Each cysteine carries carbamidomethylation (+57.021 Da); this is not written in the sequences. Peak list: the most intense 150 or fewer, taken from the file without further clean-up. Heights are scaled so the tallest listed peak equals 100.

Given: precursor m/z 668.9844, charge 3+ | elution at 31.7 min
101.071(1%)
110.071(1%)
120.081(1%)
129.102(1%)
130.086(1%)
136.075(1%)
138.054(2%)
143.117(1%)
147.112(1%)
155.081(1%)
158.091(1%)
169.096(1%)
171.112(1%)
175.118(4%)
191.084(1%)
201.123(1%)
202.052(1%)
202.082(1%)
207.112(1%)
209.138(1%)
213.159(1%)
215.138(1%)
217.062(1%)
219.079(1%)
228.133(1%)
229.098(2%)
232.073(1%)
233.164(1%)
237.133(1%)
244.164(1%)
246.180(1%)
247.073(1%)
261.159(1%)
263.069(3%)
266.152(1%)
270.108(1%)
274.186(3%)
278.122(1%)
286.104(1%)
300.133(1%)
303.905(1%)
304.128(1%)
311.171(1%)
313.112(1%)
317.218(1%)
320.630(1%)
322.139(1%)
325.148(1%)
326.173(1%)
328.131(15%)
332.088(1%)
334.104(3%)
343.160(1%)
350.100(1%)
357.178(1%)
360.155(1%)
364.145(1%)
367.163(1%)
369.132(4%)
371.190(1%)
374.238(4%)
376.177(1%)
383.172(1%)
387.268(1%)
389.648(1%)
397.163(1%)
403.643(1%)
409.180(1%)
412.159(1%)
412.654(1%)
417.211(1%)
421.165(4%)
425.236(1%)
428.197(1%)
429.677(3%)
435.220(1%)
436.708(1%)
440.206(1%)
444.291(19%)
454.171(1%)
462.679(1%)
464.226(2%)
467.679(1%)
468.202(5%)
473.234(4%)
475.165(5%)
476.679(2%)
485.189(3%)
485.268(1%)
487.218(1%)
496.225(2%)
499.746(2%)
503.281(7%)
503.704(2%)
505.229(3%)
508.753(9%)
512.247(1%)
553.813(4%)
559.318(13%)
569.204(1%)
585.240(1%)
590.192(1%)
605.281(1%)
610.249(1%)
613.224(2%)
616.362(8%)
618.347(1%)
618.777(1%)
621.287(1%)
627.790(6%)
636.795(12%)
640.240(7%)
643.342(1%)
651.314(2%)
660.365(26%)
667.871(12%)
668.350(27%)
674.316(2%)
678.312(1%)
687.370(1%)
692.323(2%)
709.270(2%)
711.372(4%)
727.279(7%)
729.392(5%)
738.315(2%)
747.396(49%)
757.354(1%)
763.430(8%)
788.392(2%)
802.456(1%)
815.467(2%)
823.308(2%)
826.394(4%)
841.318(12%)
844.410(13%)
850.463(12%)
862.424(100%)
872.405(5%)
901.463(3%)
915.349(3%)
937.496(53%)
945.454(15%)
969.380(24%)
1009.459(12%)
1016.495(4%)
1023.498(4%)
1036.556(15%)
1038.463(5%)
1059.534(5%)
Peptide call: ACHVGDSNQVSSFIEGAVK
Reliability: 99%
Formula: C84H133N25O30S
Theoretical neutral mass: 2003.9371 Da
Cleavages seen: 16 of 18
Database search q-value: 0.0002
From protein: Uncharacterized protein (PPAR00522_LOCUS4464, A0A7S0UTQ1)
Protein positions: 72-90
Measured neutral mass: 2003.931 Da
Residues whose order the peaks leave open: A1-C2, G5-D6
Labelled peaks:
- y1, 147.112
- y2, 246.180
- y3, 317.218
- y4, 374.238
- y5, 503.281
- y6, 616.362
- y7, 763.430
- y8, 850.463
- y9, 937.496
- y10, 1036.556
- b2, 232.073
- b3, 369.132
- b4, 468.202
- b6, 640.240
- b6^2+, 320.630
- b7, 727.279
- b7^2+, 364.145
- b8, 841.318
- b8^2+, 421.165
- b9, 969.380
- b9^2+, 485.189
- y1-H2O, 129.102
- y1-NH3, 130.086
- y5-H2O, 485.268
- b7-H2O, 709.270
- b8-H2O, 823.308
- b8-H2O^2+, 412.159
- b8-NH3^2+, 412.654
- b9-NH3^2+, 476.679
- a4, 440.206
- internal GAV, 228.133
- internal SSF-H2O, 304.128
- internal SSF, 322.139
- internal EGAV, 357.178
- internal IEGA, 371.190
- internal CHV, 397.163
- internal HVGD, 409.180
- internal SSFI, 435.220
- imm Q, 101.071
- imm H, 110.071
- imm F, 120.081

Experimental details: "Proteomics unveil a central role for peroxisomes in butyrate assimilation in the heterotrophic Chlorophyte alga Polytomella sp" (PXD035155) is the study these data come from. The sample is from Polytomella sp. SAG 198.80. Conditions of this sample: strain: SAG 198.80; material: cells; medium: HBP medium with butyrate (1 gC/L); time: exponential growth phase. Digestion enzyme: trypsin. Mass spectrometer: Q Exactive HF.